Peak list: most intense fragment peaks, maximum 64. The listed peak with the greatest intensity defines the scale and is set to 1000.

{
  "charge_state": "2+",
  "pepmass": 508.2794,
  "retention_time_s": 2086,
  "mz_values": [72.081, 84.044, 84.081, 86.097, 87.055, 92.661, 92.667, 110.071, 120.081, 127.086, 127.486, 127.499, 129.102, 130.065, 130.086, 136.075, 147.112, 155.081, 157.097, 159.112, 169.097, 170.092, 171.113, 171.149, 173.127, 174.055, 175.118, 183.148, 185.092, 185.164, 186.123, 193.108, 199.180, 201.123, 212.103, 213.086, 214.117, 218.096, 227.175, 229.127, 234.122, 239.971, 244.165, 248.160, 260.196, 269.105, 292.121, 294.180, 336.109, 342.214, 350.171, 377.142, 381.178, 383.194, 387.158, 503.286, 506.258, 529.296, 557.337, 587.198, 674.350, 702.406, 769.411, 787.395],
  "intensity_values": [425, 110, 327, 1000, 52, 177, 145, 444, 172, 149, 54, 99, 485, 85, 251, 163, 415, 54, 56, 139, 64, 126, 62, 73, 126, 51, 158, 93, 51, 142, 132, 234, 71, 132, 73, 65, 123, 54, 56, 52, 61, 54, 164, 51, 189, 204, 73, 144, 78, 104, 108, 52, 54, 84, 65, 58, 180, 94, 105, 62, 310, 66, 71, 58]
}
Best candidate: IGK(+43.01)PAPDFK (confidence 65%) / (+43.01)-IGKPAPDFK (confidence 20%)
Species: Homo sapiens
Annotated peaks under the best match: [(84.081, "Imm-K-17"), (86.097, "Imm-L/I"), (120.081, "Imm-F"), (129.102, "y1-18"), (130.086, "y1-17"), (147.112, "y1"), (171.113, "b2"), (294.180, "y2"), (342.214, "b3"), (381.178, "int PAPD"), (506.258, "y4"), (674.350, "y6")]

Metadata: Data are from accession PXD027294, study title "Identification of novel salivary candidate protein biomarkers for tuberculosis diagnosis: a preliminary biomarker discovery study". The sample was taken from Homo sapiens. Salivary proteins methanol/chloroform precipitated, FASP trypsin digestion, C18 desalting; nanoLC C18 (60 min 6-40% acetonitrile gradient) on Q Exactive Orbitrap, top-10 data-dependent acquisition, positive mode. Sample conditions: material: saliva. Proteolysis: trypsin. Which instrument and fragmentation? Q Exactive and HCD.